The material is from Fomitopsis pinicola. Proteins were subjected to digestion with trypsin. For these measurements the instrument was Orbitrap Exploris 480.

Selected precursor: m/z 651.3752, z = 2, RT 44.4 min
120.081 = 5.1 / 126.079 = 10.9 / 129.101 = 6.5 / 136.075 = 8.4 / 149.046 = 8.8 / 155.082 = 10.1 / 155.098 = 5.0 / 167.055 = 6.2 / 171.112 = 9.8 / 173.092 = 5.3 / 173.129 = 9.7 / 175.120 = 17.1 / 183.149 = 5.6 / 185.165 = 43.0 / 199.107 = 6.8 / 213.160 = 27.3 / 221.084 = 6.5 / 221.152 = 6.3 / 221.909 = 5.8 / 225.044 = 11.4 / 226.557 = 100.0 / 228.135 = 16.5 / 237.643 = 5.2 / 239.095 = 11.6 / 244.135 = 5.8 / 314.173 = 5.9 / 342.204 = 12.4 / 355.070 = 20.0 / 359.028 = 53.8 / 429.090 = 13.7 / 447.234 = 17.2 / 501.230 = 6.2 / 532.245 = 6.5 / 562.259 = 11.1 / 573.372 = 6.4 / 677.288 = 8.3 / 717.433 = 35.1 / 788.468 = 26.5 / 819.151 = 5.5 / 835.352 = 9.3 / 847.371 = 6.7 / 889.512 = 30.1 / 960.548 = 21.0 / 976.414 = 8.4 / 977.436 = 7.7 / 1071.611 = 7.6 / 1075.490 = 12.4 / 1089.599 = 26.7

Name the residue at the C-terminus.
Arginine, written R.

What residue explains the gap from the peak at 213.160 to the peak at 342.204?
Measured gap 129.044 versus residue mass 129.043: a match to glutamate (E).

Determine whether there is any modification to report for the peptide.
No modifications to list.

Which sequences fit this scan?
1. VLEATAGSVVTVR	99%

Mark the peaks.
185.165 (a2), 717.433 (y7), 889.512 (y9), 213.160 (b2), 1089.599 (y11), 788.468 (y8), 960.548 (y10), 175.120 (y1), 342.204 (b3), 573.372 (y5), 314.173 (internal-LEA)

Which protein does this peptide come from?
FAD dependent oxidoreductase (DAEQUDRAFT_731082, A0A165MJW2, Daedalea quercina), residues 255 to 267; it is shared, with other genes numbering 1.

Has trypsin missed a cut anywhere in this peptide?
It has none.

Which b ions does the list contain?
b2 and b3.

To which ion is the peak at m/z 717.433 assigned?
Assignment for m/z 717.433: y7, i.e. the last 7 residues (GSVVTVR), charge 1+.